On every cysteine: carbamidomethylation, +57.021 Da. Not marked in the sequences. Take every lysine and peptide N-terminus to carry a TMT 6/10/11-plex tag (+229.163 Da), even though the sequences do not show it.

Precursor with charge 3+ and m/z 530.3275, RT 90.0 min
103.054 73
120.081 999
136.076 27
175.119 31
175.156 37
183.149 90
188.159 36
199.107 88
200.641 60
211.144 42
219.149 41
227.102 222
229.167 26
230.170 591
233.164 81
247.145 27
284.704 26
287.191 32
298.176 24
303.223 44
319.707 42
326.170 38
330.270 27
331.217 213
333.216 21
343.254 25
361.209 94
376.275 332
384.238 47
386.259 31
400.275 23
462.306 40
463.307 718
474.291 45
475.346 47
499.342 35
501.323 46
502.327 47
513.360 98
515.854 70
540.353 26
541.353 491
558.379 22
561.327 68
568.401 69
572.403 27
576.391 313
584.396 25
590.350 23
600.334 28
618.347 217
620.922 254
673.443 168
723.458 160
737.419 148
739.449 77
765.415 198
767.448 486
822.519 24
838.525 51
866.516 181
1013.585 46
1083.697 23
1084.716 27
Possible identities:
#1 TPLPEVFLSK (almost certain, 99%)
Modified residues: only the fixed ones | Calculated monoisotopic mass: 1587.9642 Da | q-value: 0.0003 | Measured neutral mass: 1587.961 Da
Peak annotations: {"376.275": "y1 +K", "463.307": "y2 +S", "576.391": "y3 +L", "723.458": "y4 +F", "822.519": "y5 +V", "331.217": "b1 +T", "541.353": "b3 +PL", "767.448": "b5 +PE", "866.516": "b6 +V", "1013.585": "b7 +F", "558.379": "y3-18", "303.223": "a1", "400.275": "a2", "513.360": "a3", "739.449": "a5", "838.525": "a6", "183.149": "internal-PL-28", "199.107": "internal-PE-28", "211.144": "internal-PL", "219.149": "internal-VF-28", "227.102": "internal-PE", "247.145": "internal-VF", "326.170": "internal-PEV", "120.081": "imm(F)", "230.170": "cleaved tag"}
Probable second peptide in the scan: MLSGFIPLKPTVK, charge 4, m/z 530.34; its peaks: b2 474.291, y2 475.346, b3 561.327, b4 618.347, y4 673.443, b5 765.415

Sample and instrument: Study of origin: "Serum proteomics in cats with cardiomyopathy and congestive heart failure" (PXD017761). Sample origin: Felis catus. Recorded for this sample: material: serum. The digesting enzyme was trypsin. MS/MS acquired on Q Exactive.